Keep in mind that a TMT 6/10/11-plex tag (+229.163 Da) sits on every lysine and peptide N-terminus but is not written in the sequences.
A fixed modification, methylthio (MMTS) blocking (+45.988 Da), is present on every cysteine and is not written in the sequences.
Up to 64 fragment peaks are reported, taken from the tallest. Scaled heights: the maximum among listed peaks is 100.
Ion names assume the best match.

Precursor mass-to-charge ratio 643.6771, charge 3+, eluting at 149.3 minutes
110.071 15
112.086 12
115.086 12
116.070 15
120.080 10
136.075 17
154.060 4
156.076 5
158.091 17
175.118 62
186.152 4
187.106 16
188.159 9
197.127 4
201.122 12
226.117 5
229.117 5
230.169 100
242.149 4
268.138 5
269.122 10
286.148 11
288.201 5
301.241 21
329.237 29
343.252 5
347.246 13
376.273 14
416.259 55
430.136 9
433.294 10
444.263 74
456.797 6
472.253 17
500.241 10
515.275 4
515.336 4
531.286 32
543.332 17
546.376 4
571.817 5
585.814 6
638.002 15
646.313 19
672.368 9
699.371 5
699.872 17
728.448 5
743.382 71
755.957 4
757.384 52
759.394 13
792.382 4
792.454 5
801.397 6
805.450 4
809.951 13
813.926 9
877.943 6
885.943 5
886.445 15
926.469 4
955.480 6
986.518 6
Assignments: imm R-NH3 112.09, y1-NH3 158.09, y1 175.12, int(VE-CO) 201.12, int(VE) 229.12, tag ion 230.17, int(LQ) 242.15, y2-NH3 286.15, a1 301.24, b1 329.24, y3 416.26, b2 444.26, b6++ 472.25, int(DVER) 500.24, a3 515.34, y4 531.29, b3 543.33, b8++ 585.81, p-NH3+++ 638.00, y5 646.31, b4 672.37, b10++ 699.87, y12++ 743.38, b11++ 757.38, y6 759.39, y13-NH3++ 792.38, b12++ 813.93, b6-NH3 926.47, y8 986.52
Proposed sequence: VDVERDNLIDDLQR 99%
Mass error: -3.7 ppm
Intensity explained: 72%
Precursor neutral mass: 1928.009 Da
Order not fixed by the main ion series: R5-D6, N7-L8

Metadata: Species listed for the study: Mus musculus and Rattus norvegicus. Peptides were produced with trypsin as the protease. Data were collected on Q Exactive HF.